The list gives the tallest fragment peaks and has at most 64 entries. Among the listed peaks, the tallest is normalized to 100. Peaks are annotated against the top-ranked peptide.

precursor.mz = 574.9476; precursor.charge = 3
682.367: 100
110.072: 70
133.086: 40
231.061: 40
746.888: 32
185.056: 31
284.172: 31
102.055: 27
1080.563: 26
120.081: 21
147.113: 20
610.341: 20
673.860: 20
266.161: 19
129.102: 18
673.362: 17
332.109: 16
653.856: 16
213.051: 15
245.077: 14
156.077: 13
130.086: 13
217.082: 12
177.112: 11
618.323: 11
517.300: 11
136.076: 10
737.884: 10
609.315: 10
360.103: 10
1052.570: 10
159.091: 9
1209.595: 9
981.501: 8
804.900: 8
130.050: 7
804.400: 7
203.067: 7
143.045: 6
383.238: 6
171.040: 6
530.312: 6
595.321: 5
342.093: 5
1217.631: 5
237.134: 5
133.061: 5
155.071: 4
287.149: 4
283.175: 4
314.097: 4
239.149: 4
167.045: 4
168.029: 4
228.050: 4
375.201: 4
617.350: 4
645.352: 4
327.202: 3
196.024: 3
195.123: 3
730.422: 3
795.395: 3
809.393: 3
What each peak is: 102.055 -> imm(E), 110.072 -> imm(H), 120.081 -> imm(F), 129.102 -> y1-H2O, 130.086 -> y1-NH3, 147.113 -> y1, 159.091 -> imm(W), 203.067 -> a2, 213.051 -> b2-H2O, 217.082 -> int(N[Deamidated]E-CO), 231.061 -> b2, 237.134 -> int(VH), 245.077 -> int(N[Deamidated]E), 266.161 -> y2-H2O, 284.172 -> y2, 332.109 -> a3, 342.093 -> b3-H2O, 360.103 -> b3, 383.238 -> y3, 517.300 -> y8^2, 530.312 -> y4, 610.341 -> y9^2, 653.856 -> y10^2, 673.362 -> y11-H2O^2, 673.860 -> y11-NH3^2, 682.367 -> y11^2, 730.422 -> y6, 737.884 -> y12-H2O^2, 746.888 -> y12^2, 795.395 -> y13-H2O^2, 804.400 -> y13^2, 804.900 -> y13^2+i
Leading candidate: DN[Deamidated]EGSWFRSLFVHK (prob. 0.99)
Mods: deamidation on N2 | Molecular formula: C79H111N21O23 | Calculated mass: 1721.8162 Da | Explained intensity: 69% | Observed mass: 1721.821 Da | Order not shown by the fragments: F7-R8, S9-L10

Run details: The specimen is from Homo sapiens. Recorded for this sample: method: Q Exactive, LC-MS/MS. The proteins underwent trypsin digestion. For these spectra the fragmentation method was HCD.